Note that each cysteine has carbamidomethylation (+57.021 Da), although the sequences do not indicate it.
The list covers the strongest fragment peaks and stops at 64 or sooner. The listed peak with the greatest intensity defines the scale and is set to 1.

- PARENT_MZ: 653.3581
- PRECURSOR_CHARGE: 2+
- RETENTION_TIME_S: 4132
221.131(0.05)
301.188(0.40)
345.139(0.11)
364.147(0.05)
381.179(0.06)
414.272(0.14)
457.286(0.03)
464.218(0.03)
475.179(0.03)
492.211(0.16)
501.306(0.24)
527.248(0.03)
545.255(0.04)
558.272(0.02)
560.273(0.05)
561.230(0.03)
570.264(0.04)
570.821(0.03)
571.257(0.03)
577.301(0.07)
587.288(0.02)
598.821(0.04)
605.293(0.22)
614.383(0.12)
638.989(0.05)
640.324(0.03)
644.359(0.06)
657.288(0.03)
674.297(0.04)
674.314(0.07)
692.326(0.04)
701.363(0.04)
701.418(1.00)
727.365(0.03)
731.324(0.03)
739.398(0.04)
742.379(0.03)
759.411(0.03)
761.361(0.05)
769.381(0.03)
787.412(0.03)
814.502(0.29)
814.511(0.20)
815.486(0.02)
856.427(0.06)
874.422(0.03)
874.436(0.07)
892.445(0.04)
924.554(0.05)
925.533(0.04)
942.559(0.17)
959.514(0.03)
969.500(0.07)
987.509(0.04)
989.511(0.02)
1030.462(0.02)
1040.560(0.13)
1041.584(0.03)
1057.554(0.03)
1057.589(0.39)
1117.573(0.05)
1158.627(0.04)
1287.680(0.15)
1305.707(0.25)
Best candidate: FTDQISISLPGK [0.99]
Elemental formula: C59H96N14O19 | Share of listed intensity explained: 74% | Backbone bonds with an ion: 9 of 11 | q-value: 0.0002 | Neutral mass: 1304.702 Da | Residues the ladder does not order: P10-K12
Marked peaks:
m/z 301.188: y_3
m/z 414.272: y_4
m/z 501.306: y_5
m/z 614.383: y_6
m/z 701.418: y_7
m/z 814.502: y_8
m/z 942.559: y_9
m/z 1057.589: y_10
m/z 1158.627: y_11
m/z 364.147: b_3
m/z 492.211: b_4
m/z 605.293: b_5
m/z 692.326: b_6
m/z 892.445: b_8
m/z 924.554: y_9-H2O
m/z 925.533: y_9-NH3
m/z 1040.560: y_10-NH3
m/z 570.821: y_11-H2O^2+
m/z 475.179: b_4-NH3
m/z 587.288: b_5-H2O
m/z 674.314: b_6-H2O
m/z 787.412: b_7-H2O
m/z 874.436: b_8-H2O
m/z 987.509: b_9-H2O
m/z 221.131: a_2
m/z 577.301: a_5
m/z 644.359: p-H2O^2+
m/z 1305.707: p
m/z 345.139: internal TDQ

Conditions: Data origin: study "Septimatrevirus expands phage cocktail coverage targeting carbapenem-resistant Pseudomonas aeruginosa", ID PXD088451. The proteins underwent trypsin digestion. Acquired on timsTOF HT.